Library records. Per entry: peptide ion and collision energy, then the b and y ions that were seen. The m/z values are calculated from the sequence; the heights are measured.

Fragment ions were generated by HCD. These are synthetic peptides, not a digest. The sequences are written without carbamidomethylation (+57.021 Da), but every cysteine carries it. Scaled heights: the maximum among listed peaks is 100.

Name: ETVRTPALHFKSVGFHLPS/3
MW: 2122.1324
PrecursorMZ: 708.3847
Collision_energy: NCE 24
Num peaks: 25
106.05 1 y1
203.10 100 y2
316.19 9 y3
453.25 2 y4
486.27 1 b4
503.28 8 b9++
559.80 2 y10++
576.81 5 b10++
628.33 2 y11++
640.86 5 b11++
657.34 1 y6
684.37 2 b6
684.38 2 b12++
755.40 1 b7
762.42 1 b14++
835.95 4 b15++
843.44 2 y8
868.49 4 b8
904.48 16 b16++
947.03 7 y17++
961.03 76 b17++
971.53 3 y9
1005.55 2 b9
1118.60 2 y10
1152.62 2 b10

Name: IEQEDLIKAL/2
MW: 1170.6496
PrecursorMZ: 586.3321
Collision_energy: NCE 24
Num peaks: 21
132.10 15 y1
203.14 41 y2
243.13 81 b2
331.23 76 y3
371.19 24 b3
444.32 22 y4
465.27 51 y8++
485.27 8 b8++
500.24 10 b4
520.78 51 b9++
529.79 15 y9++
557.40 12 y5
615.26 15 b5
672.43 27 y6
728.35 37 b6
801.47 41 y7
841.43 53 b7
929.53 100 y8
969.53 15 b8
1040.56 27 b9
1058.57 37 y9

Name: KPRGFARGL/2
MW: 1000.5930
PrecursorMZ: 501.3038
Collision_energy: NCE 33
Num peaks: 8
132.10 40 y1
189.12 41 y2
388.73 66 y7++
407.25 66 b7++
435.76 70 b8++
437.26 85 y8++
620.35 100 y6
873.51 44 y8

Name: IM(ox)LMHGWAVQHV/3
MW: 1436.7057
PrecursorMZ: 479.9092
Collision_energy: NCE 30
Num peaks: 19
118.09 44 y1
255.15 100 y2
261.13 41 b2
321.66 15 b5++
374.21 19 b3
383.20 11 y3
443.21 11 b7++
467.24 62 y8++
482.27 25 y4
532.76 19 y9++
553.31 52 y5
589.30 56 y10++
662.82 78 y11++
699.33 9 b6
739.39 10 y6
796.41 47 y7
933.47 15 y8
956.45 9 b8
1055.52 8 b9

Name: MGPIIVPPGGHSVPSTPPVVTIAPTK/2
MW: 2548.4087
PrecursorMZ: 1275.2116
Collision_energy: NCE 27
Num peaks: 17
345.21 9 y3
399.21 4 b4
416.25 4 y4
512.29 14 b5
611.36 24 b6
630.38 2 y6
970.04 100 y20++
1011.05 2 b21++
1019.57 10 y21++
1022.62 6 y10
1076.11 3 y22++
1181.18 2 y24++
1242.67 7 b13
1307.76 12 y13
1406.83 3 y14
1527.80 3 b16
1939.06 30 y20

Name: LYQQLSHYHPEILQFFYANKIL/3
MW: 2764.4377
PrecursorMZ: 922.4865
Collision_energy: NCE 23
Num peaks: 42
132.10 9 y1
245.19 28 y2
277.15 30 b2
373.28 23 y3
405.21 22 b3
487.32 17 y4
533.27 20 b4
558.36 16 y5
585.79 30 b9++
634.31 8 b10++
646.36 12 b5
698.84 45 b11++
721.42 25 y6
733.39 22 b6
755.38 66 b12++
798.45 41 y13++
811.92 58 b13++
866.97 5 y14++
868.49 29 y7
870.45 25 b7
875.95 100 b14++
948.51 10 y15++
949.48 98 b15++
1015.56 29 y8
1017.04 15 y16++
1023.02 85 b16++
1033.51 12 b8
1060.55 42 y17++
1104.55 72 b17++
1117.09 24 y18++
1140.07 60 b18++
1143.62 17 y9
1170.57 71 b9
1181.12 21 y19++
1197.09 60 b19++
1245.15 15 y20++
1256.70 8 y10
1261.14 41 b20++
1369.79 8 y11
1396.66 5 b11
1595.88 10 y13
1622.83 4 b13

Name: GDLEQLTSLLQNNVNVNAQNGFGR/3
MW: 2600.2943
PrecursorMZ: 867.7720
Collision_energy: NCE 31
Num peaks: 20
175.12 29 y1
232.14 21 y2
286.14 32 b3
379.21 10 y3
415.18 19 b4
436.23 27 y4
543.24 16 b5
550.27 31 y5
656.33 20 b6
678.33 28 y6
749.37 44 y7
757.37 25 b7
844.40 17 b8
863.41 99 y8
957.49 10 b9
962.48 36 y9
1076.52 100 y10
1175.59 14 y11
1289.63 21 y12
1531.74 10 y14

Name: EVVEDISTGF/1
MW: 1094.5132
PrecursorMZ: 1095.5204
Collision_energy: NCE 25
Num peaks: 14
223.11 4 y2
229.12 20 b2
324.16 5 y3
328.19 18 b3
411.19 8 y4
457.23 37 b4
524.27 9 y5
572.26 100 b5
685.34 80 b6
768.34 8 y7
772.37 25 b7
867.41 6 y8
873.42 8 b8
930.44 9 b9

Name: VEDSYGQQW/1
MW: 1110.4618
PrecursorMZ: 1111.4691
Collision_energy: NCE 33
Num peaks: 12
205.10 79 y1
229.12 100 b2
333.16 82 y2
344.15 89 b3
431.18 89 b4
461.21 10 y3
518.24 9 y4
594.24 38 b5
651.26 19 b6
681.30 8 y5
779.32 26 b7
907.38 9 b8

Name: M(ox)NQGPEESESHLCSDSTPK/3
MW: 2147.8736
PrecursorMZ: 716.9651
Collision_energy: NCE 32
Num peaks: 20
147.11 13 y1
244.17 79 y2
262.09 50 b2
345.21 7 y3
390.14 37 b3
432.25 27 y4
447.17 9 b4
522.74 11 y9++
566.26 20 y10++
634.30 12 y6
674.30 37 y12++
738.82 26 y13++
794.33 46 y7
851.86 53 y15++
880.38 100 y16++
907.42 31 y8
944.40 12 y17++
1044.48 11 y9
1131.51 19 y10
1347.58 10 y12

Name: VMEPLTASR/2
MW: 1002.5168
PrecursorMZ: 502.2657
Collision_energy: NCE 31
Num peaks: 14
175.12 3 y1
231.12 31 b2
262.15 4 y2
274.16 2 y5++
322.69 20 y6++
333.19 8 y3
360.16 6 b3
387.21 1 y7++
434.24 17 y4
452.73 1 y8++
547.32 9 y5
644.37 100 y6
773.42 49 y7
904.46 12 y8

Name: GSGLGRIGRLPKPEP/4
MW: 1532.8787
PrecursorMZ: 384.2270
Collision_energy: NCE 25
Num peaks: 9
116.07 31 y1
145.06 10 b2
245.11 1 y2
407.25 9 y11+++
444.94 12 y12+++
463.95 100 y13+++
473.61 3 b14+++
492.96 15 y14+++
596.87 3 b12++

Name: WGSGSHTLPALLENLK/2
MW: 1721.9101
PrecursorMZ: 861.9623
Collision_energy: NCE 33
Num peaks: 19
147.11 58 y1
260.20 31 y2
374.24 39 y3
497.74 14 b10++
503.28 27 y4
554.28 23 b11++
612.25 26 b6
616.37 22 y5
713.30 22 b7
729.45 14 y6
740.41 13 y14++
800.49 10 y7
826.38 58 b8
897.54 100 y8
994.47 26 b10
1010.62 27 y9
1107.56 45 b11
1111.67 25 y10
1349.68 12 b13

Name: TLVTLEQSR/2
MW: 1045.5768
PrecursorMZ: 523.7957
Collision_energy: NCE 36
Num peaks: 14
175.12 9 y1
215.14 84 b2
262.15 4 y2
314.21 6 b3
316.67 1 y5++
367.20 1 y6++
390.21 17 y3
415.26 2 b4
519.25 28 y4
528.34 1 b5
632.34 35 y5
733.38 100 y6
832.45 88 y7
945.54 2 y8